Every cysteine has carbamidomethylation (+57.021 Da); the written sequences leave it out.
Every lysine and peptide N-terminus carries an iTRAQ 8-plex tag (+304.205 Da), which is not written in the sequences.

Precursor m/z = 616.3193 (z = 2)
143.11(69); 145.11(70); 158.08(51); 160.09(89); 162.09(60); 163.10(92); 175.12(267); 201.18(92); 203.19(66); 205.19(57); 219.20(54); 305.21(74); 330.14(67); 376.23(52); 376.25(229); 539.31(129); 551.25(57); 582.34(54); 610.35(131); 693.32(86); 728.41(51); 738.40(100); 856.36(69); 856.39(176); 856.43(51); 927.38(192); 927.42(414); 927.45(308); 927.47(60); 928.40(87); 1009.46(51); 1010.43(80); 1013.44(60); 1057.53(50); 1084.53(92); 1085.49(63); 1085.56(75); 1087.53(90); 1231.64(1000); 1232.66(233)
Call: AYAAGFGDR, probability 99%
Modifications: only the fixed ones; Elemental formula: C48[13C]7H82N15[15N]O16; Precursor mass error: -4.8 ppm; Share of listed intensity explained: 45%; Precursor neutral mass: 1230.624 Da; Residues the ladder does not order: A4-G5, F6-D8
Peak identities:
* 175.12 = y1
* 305.21 = tag ion
* 330.14 = y3-NH3
* 376.25 = b1
* 539.31 = b2
* 610.35 = b3
* 693.32 = y7
* 738.40 = b5
* 856.39 = y8
* 1057.53 = b8
* 1231.64 = precursor

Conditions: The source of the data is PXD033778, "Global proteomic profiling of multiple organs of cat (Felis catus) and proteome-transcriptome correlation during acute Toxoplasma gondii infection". Sample species: Felis catus. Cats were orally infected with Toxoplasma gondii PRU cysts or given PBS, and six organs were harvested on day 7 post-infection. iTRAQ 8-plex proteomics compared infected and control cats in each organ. Sample details: time: 7 days post-infection. Digestion: trypsin. Which instrument? TripleTOF 5600.